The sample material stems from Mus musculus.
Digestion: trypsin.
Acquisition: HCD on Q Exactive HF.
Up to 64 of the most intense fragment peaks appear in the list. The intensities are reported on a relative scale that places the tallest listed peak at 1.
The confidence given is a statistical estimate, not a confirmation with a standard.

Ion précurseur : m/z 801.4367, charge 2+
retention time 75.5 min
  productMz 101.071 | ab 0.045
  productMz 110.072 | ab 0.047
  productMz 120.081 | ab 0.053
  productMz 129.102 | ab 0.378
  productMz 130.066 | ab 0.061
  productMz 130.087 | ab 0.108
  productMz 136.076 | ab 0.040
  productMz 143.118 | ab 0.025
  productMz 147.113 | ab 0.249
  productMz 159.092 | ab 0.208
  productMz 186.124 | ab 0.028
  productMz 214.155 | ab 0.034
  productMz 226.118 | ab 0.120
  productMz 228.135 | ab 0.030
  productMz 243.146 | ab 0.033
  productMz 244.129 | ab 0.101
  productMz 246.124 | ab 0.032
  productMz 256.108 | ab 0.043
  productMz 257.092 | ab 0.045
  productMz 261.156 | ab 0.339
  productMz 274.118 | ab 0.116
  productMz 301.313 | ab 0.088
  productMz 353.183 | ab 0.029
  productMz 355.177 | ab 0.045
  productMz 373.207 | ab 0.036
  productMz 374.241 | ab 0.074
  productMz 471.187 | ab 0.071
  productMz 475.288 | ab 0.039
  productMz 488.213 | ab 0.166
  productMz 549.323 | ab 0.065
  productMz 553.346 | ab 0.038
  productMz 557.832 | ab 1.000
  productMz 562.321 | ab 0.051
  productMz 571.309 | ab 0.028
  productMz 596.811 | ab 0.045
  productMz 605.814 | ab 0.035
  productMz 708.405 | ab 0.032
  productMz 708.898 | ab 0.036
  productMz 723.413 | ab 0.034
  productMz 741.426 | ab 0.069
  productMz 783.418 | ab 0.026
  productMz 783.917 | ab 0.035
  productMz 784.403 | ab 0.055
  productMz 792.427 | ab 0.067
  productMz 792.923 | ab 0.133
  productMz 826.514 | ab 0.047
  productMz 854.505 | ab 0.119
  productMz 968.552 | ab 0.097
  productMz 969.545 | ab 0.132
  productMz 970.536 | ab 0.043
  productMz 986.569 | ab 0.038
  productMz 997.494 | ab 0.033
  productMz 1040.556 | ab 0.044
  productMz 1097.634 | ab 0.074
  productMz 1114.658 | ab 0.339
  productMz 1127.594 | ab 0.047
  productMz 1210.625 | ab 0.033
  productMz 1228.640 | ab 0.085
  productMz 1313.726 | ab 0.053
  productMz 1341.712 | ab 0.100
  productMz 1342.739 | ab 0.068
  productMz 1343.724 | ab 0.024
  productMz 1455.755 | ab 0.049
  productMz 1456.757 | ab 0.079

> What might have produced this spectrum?
WSVDPRVSISTLNK (confidence 0.99)

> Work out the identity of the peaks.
[(129.102, "y1-H2O"), (130.087, "y1-NH3"), (147.113, "y1"), (159.092, "imm. W"), (228.135, "int(LN)"), (243.146, "y2-H2O"), (244.129, "y2-NH3"), (246.124, "a2"), (256.108, "b2-H2O"), (261.156, "y2"), (274.118, "b2"), (355.177, "b3-H2O"), (373.207, "y7-NH3²⁺"), (374.241, "y3"), (475.288, "y4"), (488.213, "b4"), (549.323, "y10-NH3²⁺"), (553.346, "int(PRVSI)"), (557.832, "y10²⁺"), (562.321, "y5"), (605.814, "b11-H2O²⁺"), (708.405, "y13²⁺"), (792.427, "precursor-H2O²⁺"), (792.923, "precursor-NH3²⁺"), (1040.556, "b9"), (1097.634, "y10-NH3"), (1114.658, "y10"), (1127.594, "b10"), (1210.625, "b11-H2O"), (1228.640, "b11"), (1313.726, "a12"), (1341.712, "b12"), (1455.755, "b13"), (1456.757, "b13 M+1")]

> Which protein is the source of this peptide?
Neuronal growth regulator 1 (Negr1, Q80Z24), residues 79 to 92.

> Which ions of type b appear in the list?
b2, b4, b9, b10, b11, b12 and b13.

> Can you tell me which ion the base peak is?
m/z 557.832, ion y10²⁺, the last 10 residues (PRVSISTLNK), charge 2+.

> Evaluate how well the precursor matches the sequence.
Calculated m/z: 801.4359; error: +1.0 ppm.